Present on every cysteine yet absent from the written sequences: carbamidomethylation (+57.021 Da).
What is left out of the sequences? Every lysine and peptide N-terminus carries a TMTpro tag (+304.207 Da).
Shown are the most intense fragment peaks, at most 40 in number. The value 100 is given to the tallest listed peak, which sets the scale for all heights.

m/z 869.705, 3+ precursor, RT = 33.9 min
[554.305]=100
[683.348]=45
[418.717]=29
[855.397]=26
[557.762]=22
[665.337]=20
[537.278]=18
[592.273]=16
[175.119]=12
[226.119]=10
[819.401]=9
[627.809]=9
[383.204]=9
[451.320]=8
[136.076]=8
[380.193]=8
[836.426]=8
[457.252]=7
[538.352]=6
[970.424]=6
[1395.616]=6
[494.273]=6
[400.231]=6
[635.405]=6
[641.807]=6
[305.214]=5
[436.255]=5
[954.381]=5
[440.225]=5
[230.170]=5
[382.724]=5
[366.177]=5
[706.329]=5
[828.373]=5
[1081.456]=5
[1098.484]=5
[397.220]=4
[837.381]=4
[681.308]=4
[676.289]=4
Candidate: MREDYDS[Phospho]VEQDGDEPGPQR (high)
Elemental formula: C97[13C]7H161N28[15N]2O44PS
Matched intensity: 85%
Cleavages seen: 11 of 18
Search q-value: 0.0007
Source protein: RNA-binding protein 8A (Rbm8a, Q9CWZ3)
Position in protein: 50-68
Observed mass: 2606.093 Da
Order not fixed by the main ion series: R2-D4, Y5-D6, S7-E9, G12-D13, P17-Q18
Peak assignments:
136.076	Imm-Y
175.119	y1
226.119	internal PQ
305.214	whole tag
380.193	internal PGPQ
383.204	y3-17
400.231	y3
418.717	b4^2
436.255	b1
440.225	y4-17
457.252	y4
537.278	y5-17
554.305	y5
557.762	b6^2
592.273	b7-98^2
641.807	b8-98^2
665.337	y6-18
683.348	y6
706.329	b9-98^2
819.401	b4-17
836.426	b4
837.381	y8-18
855.397	y8
970.424	y9
1081.456	y10-17
1098.484	y10
1395.616	y13-98

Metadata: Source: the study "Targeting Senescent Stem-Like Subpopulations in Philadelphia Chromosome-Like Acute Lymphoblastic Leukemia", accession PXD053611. The sample derives from Mus musculus. Experimental condition: run type: fraction series; material: leukemia cells from xenograft; health: CRLF2-rearranged Ph-like B-cell acute lymphoblastic leukemia; treatment: ruxolitinib in vivo; extract: TiO2 phosphopeptide enrichment; mixed channels: ruxolitinib 0, 3, 7, 28, 56 days in two xenograft models; fraction: 5. The proteins were cleaved with trypsin. Fragmentation was carried out by HCD, with Q Exactive HF as the instrument.